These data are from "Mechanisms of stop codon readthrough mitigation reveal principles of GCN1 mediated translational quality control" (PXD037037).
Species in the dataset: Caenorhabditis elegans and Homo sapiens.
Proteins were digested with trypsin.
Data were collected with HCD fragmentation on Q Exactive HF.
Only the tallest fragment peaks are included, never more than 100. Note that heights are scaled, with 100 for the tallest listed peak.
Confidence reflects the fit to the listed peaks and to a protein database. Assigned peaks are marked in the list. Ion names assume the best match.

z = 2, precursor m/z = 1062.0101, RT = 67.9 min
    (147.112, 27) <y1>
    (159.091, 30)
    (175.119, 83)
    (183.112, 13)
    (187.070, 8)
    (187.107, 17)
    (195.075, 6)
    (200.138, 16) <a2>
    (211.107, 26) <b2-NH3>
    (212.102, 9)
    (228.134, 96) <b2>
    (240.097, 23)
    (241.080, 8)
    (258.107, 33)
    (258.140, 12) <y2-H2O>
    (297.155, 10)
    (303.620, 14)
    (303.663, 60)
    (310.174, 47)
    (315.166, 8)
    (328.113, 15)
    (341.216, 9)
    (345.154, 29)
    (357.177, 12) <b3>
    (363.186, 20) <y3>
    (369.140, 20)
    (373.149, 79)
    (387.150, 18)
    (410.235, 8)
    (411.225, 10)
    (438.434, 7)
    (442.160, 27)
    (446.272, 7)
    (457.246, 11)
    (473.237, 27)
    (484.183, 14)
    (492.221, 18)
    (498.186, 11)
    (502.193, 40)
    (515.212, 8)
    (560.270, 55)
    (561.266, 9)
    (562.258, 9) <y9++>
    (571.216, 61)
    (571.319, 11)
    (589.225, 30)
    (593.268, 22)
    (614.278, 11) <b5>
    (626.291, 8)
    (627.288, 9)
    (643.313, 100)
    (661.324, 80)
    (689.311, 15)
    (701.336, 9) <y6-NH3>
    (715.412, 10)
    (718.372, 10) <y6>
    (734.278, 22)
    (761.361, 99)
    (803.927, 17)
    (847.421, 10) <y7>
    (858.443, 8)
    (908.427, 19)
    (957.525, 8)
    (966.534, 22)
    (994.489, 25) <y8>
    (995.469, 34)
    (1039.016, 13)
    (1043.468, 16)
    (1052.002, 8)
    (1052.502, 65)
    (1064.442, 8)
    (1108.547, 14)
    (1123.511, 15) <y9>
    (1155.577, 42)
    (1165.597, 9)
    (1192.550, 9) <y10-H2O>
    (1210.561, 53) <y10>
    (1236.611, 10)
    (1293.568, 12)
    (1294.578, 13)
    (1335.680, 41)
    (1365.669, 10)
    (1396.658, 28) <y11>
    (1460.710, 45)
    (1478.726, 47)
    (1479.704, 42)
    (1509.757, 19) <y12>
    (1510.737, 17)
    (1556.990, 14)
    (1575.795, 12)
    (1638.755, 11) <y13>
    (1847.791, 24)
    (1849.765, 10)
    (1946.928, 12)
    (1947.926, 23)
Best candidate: VQEQELK(cm)SEFEQNLSEK - 0.75
Precursor neutral mass: 2122.006 Da